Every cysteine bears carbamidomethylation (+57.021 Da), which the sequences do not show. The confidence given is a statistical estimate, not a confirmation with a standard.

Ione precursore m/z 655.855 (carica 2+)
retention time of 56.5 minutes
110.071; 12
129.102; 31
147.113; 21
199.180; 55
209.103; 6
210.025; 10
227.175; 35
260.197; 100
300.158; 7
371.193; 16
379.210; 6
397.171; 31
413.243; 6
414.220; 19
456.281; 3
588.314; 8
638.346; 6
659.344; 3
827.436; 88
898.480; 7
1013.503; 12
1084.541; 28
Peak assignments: 147.11: y1, 588.31: y5, 659.34: y6, 827.44: y8, 414.22: y8++, 898.48: y9, 1013.50: y10, 1084.54: y11, 227.18: b2, 413.24: b4, 129.10: y1-H2O, 199.18: a2, 300.16: int LAD, 371.19: int LADA
Ranking:
* LLADAPAAGQQQK | 99%
PTMs: none; Formula: C56H95N17O19; Theoretical neutral mass: 1309.6990 Da; Explained intensity: 66%; Cleavages seen: 7 of 12; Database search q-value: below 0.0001; Protein match: Sulfite reductase, flavoprotein component (PP_0860, Q88PJ0); Location: 219-231

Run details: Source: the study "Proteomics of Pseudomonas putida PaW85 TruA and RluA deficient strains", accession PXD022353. Organism: Pseudomonas putida KT2440. Sample details: strain: PaW85 (KT2440 isogenic); material: whole cells; genotype: rluA deletion; medium: M9 glucose + casamino acids; time: mid-log phase. Peptides were generated by digestion with trypsin. Data were collected on LTQ Orbitrap XL.